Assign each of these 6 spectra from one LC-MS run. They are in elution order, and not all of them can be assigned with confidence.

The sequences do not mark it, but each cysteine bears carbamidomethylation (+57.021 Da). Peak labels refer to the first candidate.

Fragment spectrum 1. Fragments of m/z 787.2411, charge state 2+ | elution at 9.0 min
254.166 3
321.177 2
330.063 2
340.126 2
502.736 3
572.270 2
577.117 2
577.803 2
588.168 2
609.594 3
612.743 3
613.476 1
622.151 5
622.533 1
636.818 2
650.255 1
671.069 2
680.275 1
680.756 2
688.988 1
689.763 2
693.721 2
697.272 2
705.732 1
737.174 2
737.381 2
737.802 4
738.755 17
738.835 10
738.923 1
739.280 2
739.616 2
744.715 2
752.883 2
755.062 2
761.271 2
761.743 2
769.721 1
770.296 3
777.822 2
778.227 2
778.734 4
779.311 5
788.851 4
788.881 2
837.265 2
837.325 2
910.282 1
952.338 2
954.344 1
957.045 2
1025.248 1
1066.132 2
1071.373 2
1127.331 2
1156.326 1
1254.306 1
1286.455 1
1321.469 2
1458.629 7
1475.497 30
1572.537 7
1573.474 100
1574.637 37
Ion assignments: 321.177 [y3], 340.126 [b3], 622.151 [b5], 737.174 [b6], 778.227 [prec-H2O²⁺], 778.734 [prec-NH3²⁺], 952.338 [y8], 1573.474 [prec]
Candidate: SHDS[Phospho]DDSDY[Phospho]ASSK [possible]; SHDS[Phospho]DDS[Phospho]DYASSK [unlikely]; S[Phospho]HDSDDSDY[Phospho]ASSK [unlikely]; S[Phospho]HDSDDS[Phospho]DYASSK [unlikely]
Same sequence; the site is what is uncertain.
Species: Homo sapiens

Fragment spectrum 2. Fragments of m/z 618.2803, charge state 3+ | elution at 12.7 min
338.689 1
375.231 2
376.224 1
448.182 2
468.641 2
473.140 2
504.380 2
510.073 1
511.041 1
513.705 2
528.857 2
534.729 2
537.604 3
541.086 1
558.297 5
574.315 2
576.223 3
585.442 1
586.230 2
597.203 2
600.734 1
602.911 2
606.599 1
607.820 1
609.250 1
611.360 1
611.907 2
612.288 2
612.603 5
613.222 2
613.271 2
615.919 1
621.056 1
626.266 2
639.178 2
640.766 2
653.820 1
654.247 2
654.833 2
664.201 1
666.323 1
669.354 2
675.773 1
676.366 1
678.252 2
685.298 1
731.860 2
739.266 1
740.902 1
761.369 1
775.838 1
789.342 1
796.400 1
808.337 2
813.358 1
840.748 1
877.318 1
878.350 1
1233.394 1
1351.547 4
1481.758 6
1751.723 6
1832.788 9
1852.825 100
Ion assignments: 375.231 [y3], 558.297 [y9²⁺], 574.315 [y5], 576.223 [b8²⁺], 607.820 [y10²⁺], 612.603 [prec-NH3³⁺], 639.178 [b4], 675.773 [b10²⁺], 676.366 [y11²⁺], 731.860 [y12-H2O²⁺], 789.342 [b12²⁺], 796.400 [y13-H2O²⁺], 877.318 [b6-NH3], 1852.825 [prec]
Candidate: Y[Phospho]EEHVREQQAQVEK [probable]
Modifications: phosphorylation on Y1
Mass error: +2.1 ppm
Species: Homo sapiens
Residues the ladder does not order: Y1-E3, R6-Q8, E13-K14

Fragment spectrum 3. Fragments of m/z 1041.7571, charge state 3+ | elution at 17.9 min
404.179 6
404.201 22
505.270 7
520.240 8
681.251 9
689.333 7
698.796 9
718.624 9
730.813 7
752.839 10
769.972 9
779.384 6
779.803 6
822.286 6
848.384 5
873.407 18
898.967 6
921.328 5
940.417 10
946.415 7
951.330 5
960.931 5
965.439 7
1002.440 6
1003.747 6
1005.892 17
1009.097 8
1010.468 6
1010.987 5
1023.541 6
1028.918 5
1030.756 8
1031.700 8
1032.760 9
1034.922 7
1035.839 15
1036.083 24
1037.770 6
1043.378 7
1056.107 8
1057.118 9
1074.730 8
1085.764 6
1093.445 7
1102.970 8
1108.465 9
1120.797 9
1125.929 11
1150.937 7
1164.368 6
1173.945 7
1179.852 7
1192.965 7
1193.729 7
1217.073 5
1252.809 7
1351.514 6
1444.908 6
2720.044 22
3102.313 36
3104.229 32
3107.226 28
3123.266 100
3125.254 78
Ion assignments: 404.201 [y3], 681.251 [y12²⁺], 730.813 [b16²⁺], 940.417 [b10], 1009.097 [prec-H3PO4³⁺], 1036.083 [prec-NH3³⁺], 1351.514 [b28-H2O²⁺], 2720.044 [b28]
Candidate: HSSNSSSGPVSSSSATQSSSSDVDS[Phospho]DATPCK [unlikely]; HSSNSSSGPVSSSSATQSSSS[Phospho]DVDSDATPCK [unlikely]; HSSNSSSGPVSSSSATQSSS[Phospho]SDVDSDATPCK [unlikely]; HSSNSSSGPVSSSSATQSSSSDVDSDAT[Phospho]PCK [unlikely]
Same sequence; the site is what is uncertain.

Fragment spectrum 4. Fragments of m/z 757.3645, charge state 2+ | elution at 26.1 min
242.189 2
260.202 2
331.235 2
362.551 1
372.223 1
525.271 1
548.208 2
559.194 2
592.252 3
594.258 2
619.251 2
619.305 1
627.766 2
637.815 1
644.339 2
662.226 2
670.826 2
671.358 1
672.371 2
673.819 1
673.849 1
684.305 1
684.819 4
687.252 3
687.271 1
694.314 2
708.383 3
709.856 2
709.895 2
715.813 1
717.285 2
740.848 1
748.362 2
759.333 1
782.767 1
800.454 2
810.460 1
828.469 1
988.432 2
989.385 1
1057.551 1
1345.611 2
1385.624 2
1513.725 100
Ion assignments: 260.202 [y2], 331.235 [y3], 559.194 [b4], 592.252 [b9²⁺], 619.251 [b10-NH3²⁺], 627.766 [b10²⁺], 684.305 [b11²⁺], 687.252 [b5], 708.383 [prec-H3PO4²⁺], 748.362 [prec-H2O²⁺], 810.460 [y7-NH3], 1345.611 [y10], 1513.725 [prec]
Candidate: PAY[Phospho]FQRPENALK [probable]
Modifications: phosphorylation on Y3
Mass error: +1.2 ppm
Species: Homo sapiens
Residues the ladder does not order: P1-A2, Y3-F4, R6-N9

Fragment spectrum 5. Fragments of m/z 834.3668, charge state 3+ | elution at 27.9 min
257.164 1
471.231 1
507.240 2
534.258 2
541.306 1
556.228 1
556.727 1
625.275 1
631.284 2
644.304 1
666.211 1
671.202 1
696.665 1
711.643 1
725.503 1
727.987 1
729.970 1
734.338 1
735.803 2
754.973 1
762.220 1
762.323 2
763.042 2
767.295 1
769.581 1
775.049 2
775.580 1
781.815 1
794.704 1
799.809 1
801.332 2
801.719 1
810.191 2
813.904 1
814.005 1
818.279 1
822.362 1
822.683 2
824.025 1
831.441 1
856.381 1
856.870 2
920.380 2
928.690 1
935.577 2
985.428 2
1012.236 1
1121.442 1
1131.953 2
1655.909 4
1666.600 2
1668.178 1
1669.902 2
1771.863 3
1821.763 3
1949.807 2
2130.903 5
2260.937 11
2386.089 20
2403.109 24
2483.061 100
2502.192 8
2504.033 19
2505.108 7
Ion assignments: 507.240 [y9-H3PO4²⁺], 534.258 [b4], 556.228 [y9²⁺], 556.727 [y9²⁺ isotope], 644.304 [b5-H2O], 799.809 [y13²⁺], 801.719 [prec-H3PO4³⁺], 920.380 [y15²⁺], 1821.763 [y15-H2O], 1949.807 [y16-H2O], 2130.903 [y17]
Candidate: QLEYQQLEDDKLS[Phospho]QKS[Phospho]SSSK [unlikely]; QLEYQQLEDDKLS[Phospho]QKSS[Phospho]SSK [unlikely]; QLEYQQLEDDKLS[Phospho]QKSSSS[Phospho]K [unlikely]; QLEYQQLEDDKLS[Phospho]QKSSS[Phospho]SK [unlikely]
Same sequence; the site is what is uncertain.

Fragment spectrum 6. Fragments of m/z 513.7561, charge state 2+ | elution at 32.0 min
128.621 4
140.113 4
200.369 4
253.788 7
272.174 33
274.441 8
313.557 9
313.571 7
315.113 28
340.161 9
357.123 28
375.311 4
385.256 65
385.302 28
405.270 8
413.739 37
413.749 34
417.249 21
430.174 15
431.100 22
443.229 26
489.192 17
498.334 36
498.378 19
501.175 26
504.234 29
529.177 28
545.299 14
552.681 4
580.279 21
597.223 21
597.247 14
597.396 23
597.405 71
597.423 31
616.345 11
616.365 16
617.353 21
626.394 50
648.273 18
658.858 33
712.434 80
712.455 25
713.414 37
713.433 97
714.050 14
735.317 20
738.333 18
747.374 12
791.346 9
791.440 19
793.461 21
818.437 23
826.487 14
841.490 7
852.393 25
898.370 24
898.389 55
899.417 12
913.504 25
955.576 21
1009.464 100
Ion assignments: 272.174 [y2], 385.256 [y3], 498.334 [y4], 501.175 [a4], 529.177 [b4], 597.405 [y5], 712.434 [y6], 852.393 [b7]
Candidate: Y[Phospho]ADVIIPR [confident]
Modifications: phosphorylation on Y1
Mass error: +2.9 ppm
Residues the ladder does not order: Y1-A2

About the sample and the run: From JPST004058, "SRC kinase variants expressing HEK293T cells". The biological material was derived from Homo sapiens. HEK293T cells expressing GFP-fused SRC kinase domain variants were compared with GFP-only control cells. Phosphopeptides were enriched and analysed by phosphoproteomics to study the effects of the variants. Enzymatic digestion was performed using trypsin.